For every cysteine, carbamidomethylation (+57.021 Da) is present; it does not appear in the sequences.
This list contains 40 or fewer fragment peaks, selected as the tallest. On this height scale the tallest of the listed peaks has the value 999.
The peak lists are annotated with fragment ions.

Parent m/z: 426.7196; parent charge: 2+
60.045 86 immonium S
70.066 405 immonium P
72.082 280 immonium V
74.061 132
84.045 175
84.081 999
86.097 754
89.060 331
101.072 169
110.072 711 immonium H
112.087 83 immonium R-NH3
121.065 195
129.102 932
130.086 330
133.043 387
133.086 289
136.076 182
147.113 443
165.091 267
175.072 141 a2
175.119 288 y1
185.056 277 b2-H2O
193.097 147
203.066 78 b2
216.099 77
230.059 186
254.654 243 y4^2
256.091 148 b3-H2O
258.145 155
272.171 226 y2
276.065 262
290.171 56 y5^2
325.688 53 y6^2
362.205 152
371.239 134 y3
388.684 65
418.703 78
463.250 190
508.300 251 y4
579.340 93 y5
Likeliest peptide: DSAAHVPR [high, 99%]
Mods: none
Chemical formula: C35H57N13O12
Calculated monoisotopic mass: 851.4250 Da
Neutral mass: 851.425 Da
Residues the ladder does not order: D1-S2

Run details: Biological source: Arabidopsis thaliana. The sample: strain: Col-0; material: roots; treatment: naphthyl acetic acid; dose: 5 µM; time: 3 days after treatment (17 days growth); medium: 0.3x Murashige and Skoog, 1% sucrose, liquid; extract: anti-GFP co-immunoprecipitation of crosslinked microsomes. Digestion: trypsin. The mass spectrometer used for acquisition was Q Exactive.